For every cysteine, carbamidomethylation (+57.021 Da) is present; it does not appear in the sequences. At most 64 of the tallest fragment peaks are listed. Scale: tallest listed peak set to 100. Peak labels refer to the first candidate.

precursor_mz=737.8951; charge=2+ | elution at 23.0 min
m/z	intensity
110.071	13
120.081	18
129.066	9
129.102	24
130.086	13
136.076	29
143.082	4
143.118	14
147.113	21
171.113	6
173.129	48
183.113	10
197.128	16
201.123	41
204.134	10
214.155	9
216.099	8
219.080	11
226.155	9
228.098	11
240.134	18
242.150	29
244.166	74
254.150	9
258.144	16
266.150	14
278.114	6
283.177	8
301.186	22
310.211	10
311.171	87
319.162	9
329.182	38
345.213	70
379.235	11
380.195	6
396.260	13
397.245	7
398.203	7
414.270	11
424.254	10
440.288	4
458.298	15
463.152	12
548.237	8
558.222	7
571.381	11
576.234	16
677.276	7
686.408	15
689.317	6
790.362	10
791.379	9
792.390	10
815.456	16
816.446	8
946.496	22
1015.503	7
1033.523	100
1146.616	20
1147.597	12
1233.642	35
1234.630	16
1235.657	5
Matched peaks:
129.066  b2
129.102  y1-H2O
130.086  y1-NH3
143.118  internal-GI-CO
147.113  y1
171.113  internal-GI
173.129  internal-IS-CO
183.113  internal-IS-H2O
201.123  internal-IS
214.155  a3
219.080  internal-SM
226.155  y2-H2O
240.134  internal-GIS-H2O
242.150  b3
244.166  y2
258.144  internal-GIS
301.186  a4
311.171  b4-H2O
329.182  b4
345.213  y3
424.254  b5-H2O
440.288  y4-H2O
458.298  y4
463.152  internal-SMED
571.381  y5
686.408  y6
815.456  y7
946.496  y8
1033.523  y9
1146.616  y10
1233.642  y11
Candidate sequences:
#1 AGISISMEDIITPK | 0.99
Modified residues: none
Theoretical neutral mass: 1473.7749 Da
Intensity explained: 71%
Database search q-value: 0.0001
Organism: Helicobacter pylori

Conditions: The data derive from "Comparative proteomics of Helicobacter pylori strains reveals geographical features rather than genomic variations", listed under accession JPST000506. Conditions of this sample: organism: Helicobacter pylori. Digestion: trypsin.